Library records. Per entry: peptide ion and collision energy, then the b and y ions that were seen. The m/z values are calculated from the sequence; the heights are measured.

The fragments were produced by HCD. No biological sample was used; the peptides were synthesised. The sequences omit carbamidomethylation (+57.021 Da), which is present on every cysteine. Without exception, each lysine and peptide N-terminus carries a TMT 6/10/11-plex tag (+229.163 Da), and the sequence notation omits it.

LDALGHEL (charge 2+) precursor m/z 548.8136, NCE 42
132.1019 40 <y(1)+>
343.2543 90 <b(1)+>
398.2034 40 <y(3)+>
418.7450 60 <b(6)++>
455.2249 20 <y(4)+>
458.2812 510 <b(2)+>
483.2663 40 <b(7)++>
529.3184 520 <b(3)+>
642.4024 360 <b(4)+>
699.4238 1000 <b(5)+>

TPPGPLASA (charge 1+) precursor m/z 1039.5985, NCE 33
331.2179 120 <b(1)+>
428.2707 10 <b(2)+>
458.2609 30 <y(5)+>
515.2824 20 <y(6)+>
582.3448 40 <b(4)+>
612.3351 120 <y(7)+>
709.3879 1000 <y(8)+>
792.4817 20 <b(6)+>
863.5188 30 <b(7)+>
950.5508 10 <b(8)+>

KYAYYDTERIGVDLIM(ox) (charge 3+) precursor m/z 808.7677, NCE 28
166.0532 1000 <y(1)+>
279.1373 392 <y(2)+>
294.2177 78 <b(1)++>
375.7494 78 <b(2)++>
411.2679 334 <b(3)++>
492.7996 294 <b(4)++>
574.3312 157 <b(5)++>
587.4281 59 <b(1)+>
631.8447 628 <b(6)++>
682.3685 98 <b(7)++>
746.8898 157 <b(8)++>
776.4222 255 <y(7)+>
824.9404 118 <b(9)++>
881.4824 118 <b(10)++>
909.9932 78 <b(11)++>
959.5273 157 <b(12)++>
1017.0408 608 <b(13)++>
1073.5829 824 <b(14)++>
1130.1249 824 <b(15)++>
1162.6136 118 <y(10)+>
1440.7039 59 <y(12)+>

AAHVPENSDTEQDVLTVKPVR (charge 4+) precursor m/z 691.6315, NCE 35
175.1190 70 <y(1)+>
255.1553 250 <b(3)++>
301.2073 80 <b(1)+>
304.6895 40 <b(4)++>
353.2159 20 <b(5)++>
364.7527 20 <y(4)++>
371.2401 130 <y(3)+>
372.2444 400 <b(2)+>
414.2869 10 <y(5)++>
417.7372 20 <b(6)++>
464.8107 50 <y(6)++>
474.7587 10 <b(7)++>
509.3033 1000 <b(3)+>
518.2747 10 <b(8)++>
521.3527 50 <y(7)++>
570.8870 190 <y(8)++>
575.7881 10 <b(9)++>
608.3718 410 <b(4)+>
628.4004 60 <y(9)++>
692.4297 120 <y(10)++>
719.3847 60 <y(17)+++>
728.4980 70 <y(4)+>
756.9510 70 <y(11)++>
807.4749 170 <y(12)++>
827.5665 40 <y(5)+>
864.9883 100 <y(13)++>
908.5043 120 <y(14)++>
928.6141 110 <y(6)+>
948.5101 20 <b(7)+>
965.5258 180 <y(15)++>
1030.0471 100 <y(16)++>
1035.5421 30 <b(8)+>
1041.6982 110 <y(7)+>
1078.5735 100 <y(17)++>
1140.7666 70 <y(8)+>
1255.7936 60 <y(9)+>
1383.8522 40 <y(10)+>
1512.8947 20 <y(11)+>
1613.9424 10 <y(12)+>

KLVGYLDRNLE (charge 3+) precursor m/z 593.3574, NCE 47
148.0604 200 <y(1)+>
261.1445 100 <y(2)+>
294.2177 920 <b(1)++>
350.7597 580 <b(2)++>
400.2939 480 <b(3)++>
428.8047 1000 <b(4)++>
510.3363 660 <b(5)++>
531.2885 690 <y(4)+>
566.8784 140 <b(6)++>
587.4281 250 <b(1)+>
624.3918 430 <b(7)++>
646.3155 90 <y(5)+>
700.5121 110 <b(2)+>
759.3995 100 <y(6)+>
799.5806 40 <b(3)+>
856.6021 110 <b(4)+>
922.4629 50 <y(7)+>
979.4843 190 <y(8)+>
1019.6653 40 <b(5)+>
1078.5527 80 <y(9)+>
1191.6368 100 <y(10)+>

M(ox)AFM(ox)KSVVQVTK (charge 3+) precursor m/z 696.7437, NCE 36
376.2757 541 <y(1)+>
377.2056 197 <b(1)+>
448.2427 115 <b(2)+>
477.3234 1000 <y(2)+>
550.3058 33 <b(5)++>
576.3918 574 <y(3)+>
593.8218 82 <b(6)++>
595.3112 66 <b(3)+>
643.3561 148 <b(7)++>
673.9422 246 <y(8)++>
704.4504 738 <y(4)+>
747.4599 49 <y(9)++>
756.9196 82 <b(9)++>
803.5188 672 <y(5)+>
806.4538 33 <b(10)++>
820.9941 66 <y(10)++>
856.5127 164 <y(11)++>
989.6193 197 <y(7)+>
1493.9126 16 <y(9)+>

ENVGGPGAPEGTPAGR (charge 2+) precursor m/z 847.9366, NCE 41
175.1190 320 <y(1)+>
232.1404 80 <y(2)+>
303.1775 30 <y(3)+>
359.2128 670 <b(1)+>
392.7010 10 <y(8)++>
400.2303 490 <y(4)+>
473.2557 1000 <b(2)+>
501.2780 60 <y(5)+>
558.2994 580 <y(6)+>
572.3242 340 <b(3)+>
629.3456 370 <b(4)+>
686.3671 490 <b(5)+>
783.4199 50 <b(6)+>
784.3948 370 <y(8)+>
840.4413 410 <b(7)+>
855.4319 80 <y(9)+>
911.4784 440 <b(8)+>
912.4534 150 <y(10)+>
1009.5061 200 <y(11)+>
1066.5276 160 <y(12)+>
1123.5491 390 <y(13)+>
1137.5737 50 <b(10)+>
1194.5952 30 <b(11)+>
1222.6174 110 <y(14)+>
1295.6429 30 <b(12)+>
1336.6604 150 <y(15)+>

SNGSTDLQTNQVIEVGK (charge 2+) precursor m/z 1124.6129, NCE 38
317.2022 140 <b(1)+>
376.2757 250 <y(1)+>
431.2452 150 <b(2)+>
433.2972 710 <y(2)+>
488.2666 100 <b(3)+>
532.3656 450 <y(3)+>
575.2986 170 <b(4)+>
661.4082 460 <y(4)+>
676.3463 110 <b(5)+>
774.4922 390 <y(5)+>
791.3733 1000 <b(6)+>
873.5607 150 <y(6)+>
904.4573 260 <b(7)+>
1001.6193 70 <y(7)+>
1032.5159 290 <b(8)+>
1133.5636 80 <b(9)+>
1216.7098 80 <y(9)+>
1247.6066 90 <b(10)+>
1344.7684 50 <y(10)+>
1375.6652 100 <b(11)+>
1457.8525 60 <y(11)+>
1474.7335 80 <b(12)+>
1716.8602 30 <b(14)+>